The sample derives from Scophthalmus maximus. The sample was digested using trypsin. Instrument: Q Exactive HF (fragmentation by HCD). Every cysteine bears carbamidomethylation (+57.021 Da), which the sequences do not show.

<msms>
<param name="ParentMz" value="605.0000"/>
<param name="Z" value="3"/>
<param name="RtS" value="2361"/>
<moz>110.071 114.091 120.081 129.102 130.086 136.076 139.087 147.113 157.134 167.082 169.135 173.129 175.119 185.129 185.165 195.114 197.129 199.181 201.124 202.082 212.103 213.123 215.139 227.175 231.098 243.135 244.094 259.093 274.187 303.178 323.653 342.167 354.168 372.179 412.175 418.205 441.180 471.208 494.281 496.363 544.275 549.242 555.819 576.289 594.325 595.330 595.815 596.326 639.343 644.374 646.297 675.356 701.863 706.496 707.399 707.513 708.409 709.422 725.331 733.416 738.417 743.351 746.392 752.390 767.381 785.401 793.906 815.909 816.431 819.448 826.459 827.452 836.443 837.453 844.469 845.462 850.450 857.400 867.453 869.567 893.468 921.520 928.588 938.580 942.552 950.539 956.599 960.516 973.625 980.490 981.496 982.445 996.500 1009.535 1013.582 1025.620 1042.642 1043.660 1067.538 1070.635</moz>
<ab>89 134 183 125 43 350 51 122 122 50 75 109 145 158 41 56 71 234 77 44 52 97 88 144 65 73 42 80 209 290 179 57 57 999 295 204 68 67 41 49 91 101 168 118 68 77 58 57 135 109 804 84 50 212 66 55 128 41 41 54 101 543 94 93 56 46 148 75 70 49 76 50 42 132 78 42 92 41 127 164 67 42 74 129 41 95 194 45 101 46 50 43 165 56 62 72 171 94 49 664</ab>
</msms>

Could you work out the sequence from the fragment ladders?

The precursor m/z of 605.0000 at charge 3+ translates to a neutral mass of 1811.978 Da.

Series: y; read from: C-terminus; start: water plus a proton (19.018):
y1 175.119: +156.101 = R
y ion 303.178: +128.059 = a gap that fits Q, or A + G (order open)
y ion 418.205: +115.027 = tentatively D
y ion 549.242: +131.037 = M
y ion 646.297: +97.055 = P
y ion 743.351: +97.054 = P
y ion 857.400: +114.049 = N
Taking the last y ion from MH+ leaves 955.59 = unidentified residues

We read the b series from the N-terminus, starting from a proton (1.007):
b2 227.175: +226.168 = tentatively L/I + L/I
b4 496.363: +269.188 = a gap that fits L/I + R (order open)
b6 706.496: +210.133 = a gap that fits L/I + P (order open)
b7 869.567: +163.071 = Y
b8 956.599: +87.032 = S
b9 1070.635: +114.036 = N

Putting the steps together: [226.168][269.188][210.133]YSNPPM[115.027][128.059]R. This is not a full sequence.

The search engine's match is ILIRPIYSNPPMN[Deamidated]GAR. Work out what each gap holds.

IL weighs 226.168, for the gap of 226.168.
IR weighs 269.185, for the gap of 269.188.
PI weighs 210.137, for the gap of 210.133.
N[Deamidated] weighs 115.027, for the gap of 115.027.
GA weighs 128.059, for the gap of 128.059.
The peptide's calculated mass is 1811.972 Da.

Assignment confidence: very strong
Labelled peaks: 175.119 (y1 +R) | 303.178 (y3 +GA) | 418.205 (y4 +N[Deamidated]) | 549.242 (y5 +M) | 646.297 (y6 +P) | 323.653 (y6++) | 743.351 (y7 +P) | 372.179 (y7++) | 857.400 (y8 +N) | 793.906 (y14++) | 850.450 (y15++ +L) | 227.175 (b2 +IL) | 496.363 (b4 +IR) | 706.496 (b6 +PI) | 869.567 (b7 +Y) | 956.599 (b8 +S) | 1070.635 (b9 +N) | 785.401 (y14-NH3++) | 938.580 (b8-H2O) | 199.181 (a2) | 1042.642 (a9) | 195.114 (internal PP) | 202.082 (internal SN) | 212.103 (internal NP) | 244.094 (internal N[Deamidated]GA) | 441.180 (internal PPMN[Deamidated]) | 136.076 (immonium Y)